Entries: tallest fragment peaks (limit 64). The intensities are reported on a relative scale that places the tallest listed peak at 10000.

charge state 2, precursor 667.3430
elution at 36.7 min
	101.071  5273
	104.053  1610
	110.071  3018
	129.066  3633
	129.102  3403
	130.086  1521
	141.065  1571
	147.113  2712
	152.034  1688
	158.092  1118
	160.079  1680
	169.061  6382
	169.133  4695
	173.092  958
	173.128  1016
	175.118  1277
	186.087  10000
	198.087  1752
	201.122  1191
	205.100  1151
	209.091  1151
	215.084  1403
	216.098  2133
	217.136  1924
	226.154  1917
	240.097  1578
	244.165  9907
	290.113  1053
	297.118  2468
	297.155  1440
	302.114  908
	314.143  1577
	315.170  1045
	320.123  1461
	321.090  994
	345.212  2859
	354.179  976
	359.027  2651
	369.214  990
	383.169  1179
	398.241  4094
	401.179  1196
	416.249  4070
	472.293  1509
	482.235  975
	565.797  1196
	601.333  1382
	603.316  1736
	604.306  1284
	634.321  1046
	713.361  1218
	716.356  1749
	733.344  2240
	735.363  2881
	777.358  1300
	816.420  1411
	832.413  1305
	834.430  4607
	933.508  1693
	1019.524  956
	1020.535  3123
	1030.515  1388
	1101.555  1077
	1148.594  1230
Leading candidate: GQQSVVTW[+31.9898]ATPK
Chance of being right: 0.90
Formula: C58H92N16O20; Mass error: +3.0 ppm; Cleavages seen: 10 of 11; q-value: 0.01; Protein: Receptor-like cytoplasmic kinase 1 (CARK1, Q9LUT0); Protein positions: 283-294; Protein's organism: Arabidopsis thaliana; Observed mass: 1332.671 Da
Explained peaks:
- 101.07: imm(Q)
- 129.10: y(1)-18
- 130.09: y(1)-17
- 147.11: y(1)
- 158.09: a(2)
- 169.06: b(2)-17
- 173.09: internal AT
- 173.13: internal VT-28
- 186.09: b(2)
- 198.09: internal QS-18
- 201.12: internal VT
- 216.10: internal QS
- 226.15: y(2)-18
- 244.17: y(2)
- 290.11: internal W[+31.9898]A
- 297.12: b(3)-17
- 302.11: internal TW[+31.9898]-18
- 314.14: b(3)
- 320.12: internal TW[+31.9898]
- 345.21: y(3)
- 383.17: b(4)-18
- 398.24: y(4)-18
- 401.18: b(4)
- 416.25: y(4)
- 482.24: b(5)-18
- 565.80: y(10)-18^2
- 634.32: y(5)
- 735.36: y(6)
- 816.42: y(7)-18
- 834.43: y(7)
- 933.51: y(8)
- 1020.54: y(9)
- 1148.59: y(10)

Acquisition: Material from Arabidopsis thaliana was analysed. Digested with trypsin. Fragment spectra were generated by HCD and measured on Q Exactive HF.